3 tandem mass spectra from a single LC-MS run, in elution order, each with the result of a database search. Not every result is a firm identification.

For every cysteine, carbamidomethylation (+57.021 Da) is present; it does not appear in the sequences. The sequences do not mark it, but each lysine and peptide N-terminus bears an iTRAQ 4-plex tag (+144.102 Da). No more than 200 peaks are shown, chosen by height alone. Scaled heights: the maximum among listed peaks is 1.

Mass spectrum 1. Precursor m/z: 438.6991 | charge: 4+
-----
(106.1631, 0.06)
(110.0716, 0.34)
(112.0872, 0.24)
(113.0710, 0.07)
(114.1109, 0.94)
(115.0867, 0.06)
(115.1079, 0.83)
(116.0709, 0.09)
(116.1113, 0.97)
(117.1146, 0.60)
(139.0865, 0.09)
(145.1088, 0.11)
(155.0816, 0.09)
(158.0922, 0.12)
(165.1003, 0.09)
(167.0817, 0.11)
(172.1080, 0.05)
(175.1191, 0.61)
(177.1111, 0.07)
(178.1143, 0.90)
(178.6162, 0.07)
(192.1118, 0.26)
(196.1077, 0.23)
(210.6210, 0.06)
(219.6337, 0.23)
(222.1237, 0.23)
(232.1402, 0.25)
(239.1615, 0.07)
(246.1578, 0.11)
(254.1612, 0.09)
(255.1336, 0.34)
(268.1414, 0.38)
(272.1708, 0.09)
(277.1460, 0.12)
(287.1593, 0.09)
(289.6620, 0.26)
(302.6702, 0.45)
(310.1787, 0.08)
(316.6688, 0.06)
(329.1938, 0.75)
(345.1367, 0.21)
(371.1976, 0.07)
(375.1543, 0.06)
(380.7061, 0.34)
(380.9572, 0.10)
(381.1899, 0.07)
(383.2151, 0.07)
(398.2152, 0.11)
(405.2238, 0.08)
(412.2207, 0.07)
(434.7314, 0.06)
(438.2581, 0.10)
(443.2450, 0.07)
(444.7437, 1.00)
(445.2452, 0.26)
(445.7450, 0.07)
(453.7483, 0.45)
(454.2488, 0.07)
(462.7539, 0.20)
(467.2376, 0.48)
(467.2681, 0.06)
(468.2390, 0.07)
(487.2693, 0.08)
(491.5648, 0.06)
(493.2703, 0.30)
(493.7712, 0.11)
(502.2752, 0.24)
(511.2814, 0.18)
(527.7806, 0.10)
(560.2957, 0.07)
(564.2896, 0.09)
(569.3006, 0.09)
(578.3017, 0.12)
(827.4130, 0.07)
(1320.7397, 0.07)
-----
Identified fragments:
| m/z | ion |
|---|---|
| 175.1191 | y1 |
| 232.1402 | y2 |
| 329.1938 | y3 |
| 165.1003 | y3²⁺ |
| 246.1578 | b1 |
| 383.2151 | b2 |
| 192.1118 | b2²⁺ |
| 158.0922 | y1-NH3 |
| 398.2152 | y4-H3PO4 |
| 405.2238 | y8-H3PO4²⁺ |
| 453.7483 | y9-H3PO4²⁺ |
| 502.2752 | y10-H3PO4²⁺ |
| 277.1460 | b4-H3PO4²⁺ |
| 110.0716 | Imm-H |
| 112.0872 | Imm-R-NH3 |
| 145.1088 | cleaved tag |
| 114.1109 | tag reporter |
| 115.1079 | tag reporter |
| 116.1113 | tag reporter |
| 117.1146 | tag reporter |
| 454.2488 | y9-H3PO4²⁺ isotope |
Match: THTS[+79.9663]PPRAPSS[+79.9663]PGR
Chance of being right: 0.65
Also possible: THT[+79.9663]SPPRAPSS[+79.9663]PGR [0.25]; THTS[+79.9663]PPRAPS[+79.9663]SPGR [0.05]

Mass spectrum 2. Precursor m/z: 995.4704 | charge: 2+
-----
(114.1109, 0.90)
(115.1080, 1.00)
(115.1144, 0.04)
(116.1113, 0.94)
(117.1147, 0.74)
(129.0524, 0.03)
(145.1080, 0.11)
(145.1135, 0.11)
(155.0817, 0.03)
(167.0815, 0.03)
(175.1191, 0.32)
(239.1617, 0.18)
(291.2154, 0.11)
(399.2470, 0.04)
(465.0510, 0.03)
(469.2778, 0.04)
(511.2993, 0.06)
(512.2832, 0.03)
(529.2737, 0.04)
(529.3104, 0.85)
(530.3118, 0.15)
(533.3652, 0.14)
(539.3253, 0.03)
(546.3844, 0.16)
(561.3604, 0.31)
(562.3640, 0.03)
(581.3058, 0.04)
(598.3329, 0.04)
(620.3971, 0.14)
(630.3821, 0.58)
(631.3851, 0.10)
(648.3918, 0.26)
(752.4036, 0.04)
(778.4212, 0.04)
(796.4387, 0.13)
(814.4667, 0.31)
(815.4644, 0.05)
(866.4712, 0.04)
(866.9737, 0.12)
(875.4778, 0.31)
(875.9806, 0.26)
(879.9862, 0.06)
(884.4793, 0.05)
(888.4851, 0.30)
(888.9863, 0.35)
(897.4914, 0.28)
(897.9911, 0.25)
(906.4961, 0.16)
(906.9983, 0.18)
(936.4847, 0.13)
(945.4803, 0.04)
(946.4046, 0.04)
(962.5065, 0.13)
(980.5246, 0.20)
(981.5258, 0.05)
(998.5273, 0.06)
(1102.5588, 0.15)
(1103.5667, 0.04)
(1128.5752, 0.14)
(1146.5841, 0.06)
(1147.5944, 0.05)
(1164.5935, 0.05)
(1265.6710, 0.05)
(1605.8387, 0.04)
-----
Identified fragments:
| m/z | ion |
|---|---|
| 175.1191 | y1 |
| 529.3104 | y5 |
| 561.3604 | b3 |
| 648.3918 | b4 |
| 511.2993 | y5-H2O |
| 512.2832 | y5-NH3 |
| 598.3329 | y6-H3PO4 |
| 796.4387 | y8-H3PO4 |
| 980.5246 | y10-H3PO4 |
| 630.3821 | b4-H2O |
| 814.4667 | b6-H3PO4 |
| 533.3652 | a3 |
| 620.3971 | a4 |
| 155.0817 | internal-PG |
| 145.1080 | cleaved tag |
| 114.1109 | tag reporter |
| 115.1080 | tag reporter |
| 115.1144 | tag reporter |
| 116.1113 | tag reporter |
| 117.1147 | tag reporter |
| 530.3118 | y5 isotope |
| 562.3640 | b3 isotope |
| 631.3851 | b4-H2O isotope |
| 815.4644 | b6-H3PO4 isotope |
| 981.5258 | y10-H3PO4 isotope |
Match: SGKSPS[+79.9663]PSPTS[+79.9663]PGSLR
Chance of being right: 0.75
Also possible: SGKS[+79.9663]PSPSPTS[+79.9663]PGSLR [0.10]

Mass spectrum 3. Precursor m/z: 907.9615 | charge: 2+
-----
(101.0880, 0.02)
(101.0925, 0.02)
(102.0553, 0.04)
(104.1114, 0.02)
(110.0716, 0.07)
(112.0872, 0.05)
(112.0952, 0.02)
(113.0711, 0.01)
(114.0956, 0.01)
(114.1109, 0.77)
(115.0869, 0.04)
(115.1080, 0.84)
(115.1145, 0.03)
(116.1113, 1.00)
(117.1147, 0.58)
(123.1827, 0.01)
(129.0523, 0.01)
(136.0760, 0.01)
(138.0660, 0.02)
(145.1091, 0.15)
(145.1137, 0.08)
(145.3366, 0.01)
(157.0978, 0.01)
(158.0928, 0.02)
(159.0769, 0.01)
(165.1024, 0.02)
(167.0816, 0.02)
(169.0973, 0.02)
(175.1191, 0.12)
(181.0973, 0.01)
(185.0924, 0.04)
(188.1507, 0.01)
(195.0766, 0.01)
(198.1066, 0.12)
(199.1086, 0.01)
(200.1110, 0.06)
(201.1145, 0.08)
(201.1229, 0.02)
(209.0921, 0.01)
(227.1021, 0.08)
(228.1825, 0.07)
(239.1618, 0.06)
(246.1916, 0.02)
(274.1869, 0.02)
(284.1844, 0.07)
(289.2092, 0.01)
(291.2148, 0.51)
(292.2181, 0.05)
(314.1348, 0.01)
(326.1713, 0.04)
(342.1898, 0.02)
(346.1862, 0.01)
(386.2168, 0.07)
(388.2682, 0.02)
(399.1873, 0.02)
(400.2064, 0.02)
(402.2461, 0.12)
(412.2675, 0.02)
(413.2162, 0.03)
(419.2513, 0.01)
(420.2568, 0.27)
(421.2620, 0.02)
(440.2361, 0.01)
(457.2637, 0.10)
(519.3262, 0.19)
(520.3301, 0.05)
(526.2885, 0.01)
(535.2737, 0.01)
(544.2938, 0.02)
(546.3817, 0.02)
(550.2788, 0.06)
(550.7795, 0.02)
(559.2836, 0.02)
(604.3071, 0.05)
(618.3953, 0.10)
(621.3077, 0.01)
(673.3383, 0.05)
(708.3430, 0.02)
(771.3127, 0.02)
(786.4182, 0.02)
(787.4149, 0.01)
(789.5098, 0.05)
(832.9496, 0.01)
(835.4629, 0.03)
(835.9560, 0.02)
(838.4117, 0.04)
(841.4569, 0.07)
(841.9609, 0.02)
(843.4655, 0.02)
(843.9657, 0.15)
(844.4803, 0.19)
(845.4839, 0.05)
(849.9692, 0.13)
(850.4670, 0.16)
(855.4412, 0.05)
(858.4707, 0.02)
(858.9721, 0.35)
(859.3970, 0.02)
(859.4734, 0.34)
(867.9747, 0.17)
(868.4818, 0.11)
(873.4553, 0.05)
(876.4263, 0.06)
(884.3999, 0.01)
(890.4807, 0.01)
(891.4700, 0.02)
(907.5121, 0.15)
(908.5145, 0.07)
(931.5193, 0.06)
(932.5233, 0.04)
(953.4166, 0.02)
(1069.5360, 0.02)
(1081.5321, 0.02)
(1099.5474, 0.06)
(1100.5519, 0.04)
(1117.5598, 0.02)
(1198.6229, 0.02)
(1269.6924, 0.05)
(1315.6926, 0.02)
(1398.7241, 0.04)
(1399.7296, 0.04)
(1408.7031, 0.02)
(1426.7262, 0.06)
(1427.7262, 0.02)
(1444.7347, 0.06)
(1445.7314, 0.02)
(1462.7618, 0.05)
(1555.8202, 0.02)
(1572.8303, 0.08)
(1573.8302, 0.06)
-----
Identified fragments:
| m/z | ion |
|---|---|
| 291.2148 | y1 |
| 420.2568 | y2 |
| 519.3262 | y3 |
| 618.3953 | y4 |
| 844.4803 | y6 |
| 931.5193 | y7 |
| 771.3127 | b5 |
| 884.3999 | b6 |
| 274.1869 | y1-NH3 |
| 402.2461 | y2-H2O |
| 457.2637 | b3-H3PO4 |
| 544.2938 | b4-H3PO4 |
| 673.3383 | b5-H3PO4 |
| 786.4182 | b6-H3PO4 |
| 873.4553 | b7-H3PO4 |
| 953.4166 | b7-H2O |
| 1099.5474 | b9-H3PO4 |
| 550.2788 | b9-H3PO4²⁺ |
| 1198.6229 | b10-H3PO4 |
| 1426.7262 | b12-H3PO4 |
| 858.9721 | p-H3PO4²⁺ |
| 157.0978 | internal-SP-CO |
| 167.0816 | internal-SP-H2O |
| 185.0924 | internal-SP |
| 199.1086 | internal-PE-CO |
| 201.1229 | internal-LS |
| 209.0921 | internal-PE-H2O |
| 227.1021 | internal-PE |
| 314.1348 | internal-SPE |
| 326.1713 | internal-PEV |
| 102.0553 | Imm-E |
| 112.0872 | Imm-R-NH3 |
| 145.1091 | cleaved tag |
| 114.1109 | tag reporter |
| 115.1080 | tag reporter |
| 115.1145 | tag reporter |
| 116.1113 | tag reporter |
| 117.1147 | tag reporter |
| 292.2181 | y1 isotope |
| 421.2620 | y2 isotope |
| 520.3301 | y3 isotope |
| 550.7795 | b9-H3PO4²⁺ isotope |
| 787.4149 | b6-H3PO4 isotope |
| 845.4839 | y6 isotope |
| 859.4734 | p-H3PO4²⁺ isotope |
| 932.5233 | y7 isotope |
| 1100.5519 | b9-H3PO4 isotope |
| 1427.7262 | b12-H3PO4 isotope |
Match: RSS[+79.9663]SELSPEVVEK
Chance of being right: 0.50
Also possible: RS[+79.9663]SSELSPEVVEK [0.25]; RSSS[+79.9663]ELSPEVVEK [0.20]

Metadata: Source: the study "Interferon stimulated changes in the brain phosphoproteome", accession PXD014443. Sample organism: Mus musculus. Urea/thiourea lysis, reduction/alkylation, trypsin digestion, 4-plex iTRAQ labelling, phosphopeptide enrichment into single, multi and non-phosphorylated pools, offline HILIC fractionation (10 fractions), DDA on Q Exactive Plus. Recorded for this sample: material: primary astrocytes; extract: singly phosphorylated peptides; fraction: 2. For digestion, trypsin was used.